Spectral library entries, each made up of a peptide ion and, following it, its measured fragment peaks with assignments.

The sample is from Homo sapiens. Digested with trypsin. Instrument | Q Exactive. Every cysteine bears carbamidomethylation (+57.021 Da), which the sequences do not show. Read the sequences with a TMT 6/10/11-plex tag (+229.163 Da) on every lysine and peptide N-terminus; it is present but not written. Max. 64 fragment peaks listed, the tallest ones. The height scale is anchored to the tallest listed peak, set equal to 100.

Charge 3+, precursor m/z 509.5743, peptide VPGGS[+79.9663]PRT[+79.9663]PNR
112.087 15 imm R-NH3
115.086 7
116.070 5
143.117 4
155.081 4 internal PG
158.092 9 y1-NH3
175.119 50 y1
175.156 5
176.159 5
188.159 7
196.108 10
212.102 9 internal PN
230.170 97 whole tag
248.180 5
254.160 6 internal PR
272.135 8 y2-NH3
272.171 5
281.123 8
301.243 54 a1
327.178 5
329.238 100 b1
337.197 10
339.710 24
352.161 4
353.192 6
361.705 36 y6-H3PO4 2+
368.204 6 y3-H2O
369.187 8 y3-NH3
370.711 21
386.214 55 y3
418.283 4
419.286 9
431.757 6 b7-H3PO4 2+
438.581 4
438.913 4
444.255 26
450.258 39
456.263 5
460.763 6
468.284 6
469.250 13 y4-H3PO4
473.276 19
482.281 6
483.312 19 b3
487.261 5
493.251 12
501.763 28
540.332 10 b4
548.293 4
566.302 5
578.822 4
587.316 7
587.825 9
595.822 4
596.319 7
596.824 9
608.324 7
609.355 16 b5-H3PO4
617.313 13
627.366 8
828.409 4
846.418 8
863.445 5
888.440 6
Assignment confidence: 99%